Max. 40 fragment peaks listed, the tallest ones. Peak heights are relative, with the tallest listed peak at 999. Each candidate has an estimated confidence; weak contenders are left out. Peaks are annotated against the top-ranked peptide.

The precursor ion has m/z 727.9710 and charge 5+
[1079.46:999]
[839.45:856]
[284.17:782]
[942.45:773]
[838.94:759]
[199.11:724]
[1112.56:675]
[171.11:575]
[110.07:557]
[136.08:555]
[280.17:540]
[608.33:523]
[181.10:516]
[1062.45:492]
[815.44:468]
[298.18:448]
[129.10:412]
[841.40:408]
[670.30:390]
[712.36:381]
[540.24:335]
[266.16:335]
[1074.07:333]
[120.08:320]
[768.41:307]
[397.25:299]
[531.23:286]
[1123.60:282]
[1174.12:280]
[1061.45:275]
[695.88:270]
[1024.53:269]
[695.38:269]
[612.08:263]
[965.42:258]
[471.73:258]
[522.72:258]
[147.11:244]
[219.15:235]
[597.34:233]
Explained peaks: 110.07 is imm H | 120.08 is imm F | 129.10 is y1-H2O | 136.08 is imm Y | 147.11 is y1 | 171.11 is internal IG | 181.10 is internal PT-H2O | 199.11 is internal PT | 266.16 is y2-H2O | 280.17 is internal PTV-H2O | 284.17 is y2 | 298.18 is internal PTV | 397.25 is internal PTVV | 471.73 is y8++ | 531.23 is b9-H2O++ | 540.24 is b9++ | 597.34 is y5 | 670.30 is b6-H2O | 712.36 is y6 | 815.44 is y23+++ | 838.94 is y16++ | 839.45 is y16++ isotope | 841.40 is y7 | 942.45 is y8 | 965.42 is b8 | 1024.53 is y19++ | 1061.45 is b9-H2O | 1062.45 is b9-NH3 | 1074.07 is y20++ | 1079.46 is b9 | 1112.56 is y10 | 1123.60 is y21++ | 1174.12 is y22++
Suggested sequence: EDSKLDYNNIPTVVFSHPPIGTVGLTEDEAIHK (prob. 0.90)
PTMs: none
Elemental formula: C162H251N41O54
Calculated mass: 3634.8155 Da
Intensity explained: 88%
Backbone bonds with an ion: 15 of 32
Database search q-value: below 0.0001
Protein: Glutathione reductase, mitochondrial (GSR, P00390)
Location: 402-434
Protein's organism: Homo sapiens
Stretches of unproven order: E1-N8, F15-H17, P18-V23, G24-L25, E29-I31

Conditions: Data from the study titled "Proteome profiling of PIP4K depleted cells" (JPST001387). Source species: Homo sapiens. The sample: strain: U2OS; material: cells. For digestion, trypsin was used. Instrument for these spectra: Q Exactive.